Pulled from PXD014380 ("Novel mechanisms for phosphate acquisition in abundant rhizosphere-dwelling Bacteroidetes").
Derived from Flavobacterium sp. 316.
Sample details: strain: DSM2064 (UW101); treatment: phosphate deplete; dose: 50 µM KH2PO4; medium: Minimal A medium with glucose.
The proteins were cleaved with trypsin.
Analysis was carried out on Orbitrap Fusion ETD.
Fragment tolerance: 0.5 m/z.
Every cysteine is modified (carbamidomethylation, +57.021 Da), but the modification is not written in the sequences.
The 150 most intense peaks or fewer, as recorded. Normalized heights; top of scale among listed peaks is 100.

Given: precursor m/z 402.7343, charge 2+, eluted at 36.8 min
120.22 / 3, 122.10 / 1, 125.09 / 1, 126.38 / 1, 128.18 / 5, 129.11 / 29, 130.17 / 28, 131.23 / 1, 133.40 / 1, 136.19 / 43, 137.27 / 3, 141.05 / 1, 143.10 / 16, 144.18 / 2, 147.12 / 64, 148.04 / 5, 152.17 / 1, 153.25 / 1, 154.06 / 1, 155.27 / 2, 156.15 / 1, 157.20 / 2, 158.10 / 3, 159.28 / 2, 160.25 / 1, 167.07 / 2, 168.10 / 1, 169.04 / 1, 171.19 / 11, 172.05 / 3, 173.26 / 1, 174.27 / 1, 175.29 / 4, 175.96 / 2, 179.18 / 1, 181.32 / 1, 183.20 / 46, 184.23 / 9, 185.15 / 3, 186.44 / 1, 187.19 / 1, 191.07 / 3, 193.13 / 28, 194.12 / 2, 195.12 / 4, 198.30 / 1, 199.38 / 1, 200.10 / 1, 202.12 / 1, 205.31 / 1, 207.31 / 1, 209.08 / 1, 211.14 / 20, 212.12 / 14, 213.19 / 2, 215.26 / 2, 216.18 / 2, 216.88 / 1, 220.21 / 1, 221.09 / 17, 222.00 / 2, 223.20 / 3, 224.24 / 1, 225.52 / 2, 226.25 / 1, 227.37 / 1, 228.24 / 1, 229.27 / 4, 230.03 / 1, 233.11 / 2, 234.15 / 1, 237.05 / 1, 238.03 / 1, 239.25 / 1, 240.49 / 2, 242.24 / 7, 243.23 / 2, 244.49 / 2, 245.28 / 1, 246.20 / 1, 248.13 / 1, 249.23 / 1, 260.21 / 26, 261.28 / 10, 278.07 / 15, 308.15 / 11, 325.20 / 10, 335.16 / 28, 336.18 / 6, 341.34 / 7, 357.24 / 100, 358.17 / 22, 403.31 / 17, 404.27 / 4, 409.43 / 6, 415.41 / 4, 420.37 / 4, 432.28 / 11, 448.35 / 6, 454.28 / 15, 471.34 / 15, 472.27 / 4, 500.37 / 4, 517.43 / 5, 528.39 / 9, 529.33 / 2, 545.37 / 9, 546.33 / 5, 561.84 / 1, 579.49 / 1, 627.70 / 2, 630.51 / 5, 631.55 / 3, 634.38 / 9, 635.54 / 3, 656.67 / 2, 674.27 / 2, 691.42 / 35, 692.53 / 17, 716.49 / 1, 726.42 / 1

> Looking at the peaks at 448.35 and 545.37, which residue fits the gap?
Delta = 97.02; match: proline (P) (residue mass 97.05).

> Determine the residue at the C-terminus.
K (lysine).

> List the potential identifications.
1. IGYNPLK - almost certain

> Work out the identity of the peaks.
129.11 [y1-H2O], 136.19 [Imm-Y], 143.10 [a2], 147.12 [y1], 171.19 [b2], 242.24 [y2-H2O], 260.21 [y2], 357.24 [y3], 358.17 [y3 isotope], 448.35 [b4], 454.28 [y4-NH3], 471.34 [y4], 472.27 [y4 isotope], 545.37 [b5], 634.38 [y5], 635.54 [y5 isotope], 691.42 [y6], 692.53 [y6 isotope]